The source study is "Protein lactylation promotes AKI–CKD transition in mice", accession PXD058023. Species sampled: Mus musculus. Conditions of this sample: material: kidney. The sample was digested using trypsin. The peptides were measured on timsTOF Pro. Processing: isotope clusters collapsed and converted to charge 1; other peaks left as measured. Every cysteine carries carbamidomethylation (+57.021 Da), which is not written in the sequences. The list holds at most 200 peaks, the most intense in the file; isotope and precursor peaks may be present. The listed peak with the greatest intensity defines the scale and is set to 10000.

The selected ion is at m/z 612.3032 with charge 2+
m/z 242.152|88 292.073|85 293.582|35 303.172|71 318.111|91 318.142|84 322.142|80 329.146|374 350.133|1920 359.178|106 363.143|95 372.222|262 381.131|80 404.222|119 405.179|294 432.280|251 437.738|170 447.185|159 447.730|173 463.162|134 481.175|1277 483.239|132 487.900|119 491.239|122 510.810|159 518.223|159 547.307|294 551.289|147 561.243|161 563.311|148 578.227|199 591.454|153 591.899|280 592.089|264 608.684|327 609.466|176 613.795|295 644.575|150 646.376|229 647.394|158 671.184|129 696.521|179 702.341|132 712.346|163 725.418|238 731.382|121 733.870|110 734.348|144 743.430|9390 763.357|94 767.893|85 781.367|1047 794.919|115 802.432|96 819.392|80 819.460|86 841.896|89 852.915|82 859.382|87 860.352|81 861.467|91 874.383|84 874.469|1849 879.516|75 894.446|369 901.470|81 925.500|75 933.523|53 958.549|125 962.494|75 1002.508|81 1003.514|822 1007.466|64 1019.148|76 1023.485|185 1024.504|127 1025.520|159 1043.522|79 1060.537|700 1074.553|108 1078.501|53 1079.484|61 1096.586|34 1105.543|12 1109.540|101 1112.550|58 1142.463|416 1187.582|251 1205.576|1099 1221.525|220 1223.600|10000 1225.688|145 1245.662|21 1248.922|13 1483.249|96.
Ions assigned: 432.280 [y3 +K[+86.0368]AK] | 547.307 [y4 +D] | 646.376 [y5 +V] | 743.430 [y6 +P] | 372.222 [y6++] | 874.469 [y7 +M] | 437.738 [y7++] | 1003.514 [y8 +E] | 1060.537 [y9 +G] | 350.133 [b3 +YGE] | 481.175 [b4 +M] | 578.227 [b5 +P] | 725.418 [y6-H2O] | 463.162 [b4-H2O] | 322.142 [a3] | 1223.600 [prec] | 318.111 [internal GEM]
Top hit: YGEMPVDK[+86.0368]AK (0.85)
Elemental formula: C54H86N12O18S; Theoretical neutral mass: 1222.5904 Da; Cleavages seen: 7 of 9; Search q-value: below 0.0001; Protein: Scaffold protein ILK (Ilk, O55222); Taxon: Mus musculus; Measured neutral mass: 1222.592 Da